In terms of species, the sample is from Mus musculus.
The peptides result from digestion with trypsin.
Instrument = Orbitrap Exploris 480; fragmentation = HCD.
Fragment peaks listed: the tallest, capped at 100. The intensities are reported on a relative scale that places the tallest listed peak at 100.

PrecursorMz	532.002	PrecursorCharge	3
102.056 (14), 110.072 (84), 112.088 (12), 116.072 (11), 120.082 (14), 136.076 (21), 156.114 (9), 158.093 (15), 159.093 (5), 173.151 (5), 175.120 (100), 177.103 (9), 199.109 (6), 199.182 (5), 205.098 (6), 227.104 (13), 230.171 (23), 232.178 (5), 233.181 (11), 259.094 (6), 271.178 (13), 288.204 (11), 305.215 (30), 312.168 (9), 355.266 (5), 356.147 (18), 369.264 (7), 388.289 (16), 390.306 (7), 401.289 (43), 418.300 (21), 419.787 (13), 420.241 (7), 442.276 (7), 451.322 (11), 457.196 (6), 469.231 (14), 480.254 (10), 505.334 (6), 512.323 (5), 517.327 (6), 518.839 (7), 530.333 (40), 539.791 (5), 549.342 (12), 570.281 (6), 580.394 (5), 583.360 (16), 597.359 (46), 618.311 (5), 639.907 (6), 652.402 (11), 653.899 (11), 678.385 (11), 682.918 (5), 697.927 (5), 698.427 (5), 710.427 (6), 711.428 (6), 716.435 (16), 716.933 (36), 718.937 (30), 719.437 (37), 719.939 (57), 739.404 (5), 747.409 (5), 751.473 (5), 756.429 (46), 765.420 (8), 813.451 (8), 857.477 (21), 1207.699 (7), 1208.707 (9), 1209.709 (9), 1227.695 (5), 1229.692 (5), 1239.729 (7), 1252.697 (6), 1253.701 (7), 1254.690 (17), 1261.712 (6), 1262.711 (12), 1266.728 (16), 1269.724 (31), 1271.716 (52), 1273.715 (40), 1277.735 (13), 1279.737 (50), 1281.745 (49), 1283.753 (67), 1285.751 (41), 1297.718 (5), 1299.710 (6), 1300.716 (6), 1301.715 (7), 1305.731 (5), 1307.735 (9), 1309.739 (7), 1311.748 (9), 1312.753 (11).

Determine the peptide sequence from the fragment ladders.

The precursor is at m/z 532.002, its charge is 3+, and its neutral mass is 1592.984 Da.

y ladder, read from the C-terminal end, beginning with water plus a proton (19.018):
y1 175.120: +156.102 = R
y2 288.204: +113.084 = L/I
y3 401.289: +113.085 = L/I
y4 530.333: +129.044 = E
y6 756.429: +226.096 = possibly E + P (order not shown)
y7 857.477: +101.048 = T
End of the y ladder to MH+: 736.51 = K(+304.21) with the terminal +304.21

That gives [+304.2071]-K[+304.2071]T{226.096}ELLR; these steps do not settle the rest. Read L as L or I.

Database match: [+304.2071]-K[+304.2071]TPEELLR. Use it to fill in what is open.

PE accounts for the 226.096 gap (calc. 226.095).
Calculated mass 1592.975 Da; observed 1592.984 Da.

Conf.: 99%
Annotated peaks: 102.056: E immonium; 112.088: R-NH3 immonium; 158.093: y1-NH3; 175.120: y1; 271.178: y2-NH3; 288.204: y2; 305.215: tag ion; 356.147: int PEE; 369.264: b1++; 401.289: y3; 419.787: b2++; 420.241: y7-H2O++; 457.196: int TPEE; 469.231: int PEEL; 512.323: y4-H2O; 530.333: y4; 597.359: b5++; 653.899: b6++; 739.404: y6-NH3; 756.429: y6; 857.477: y7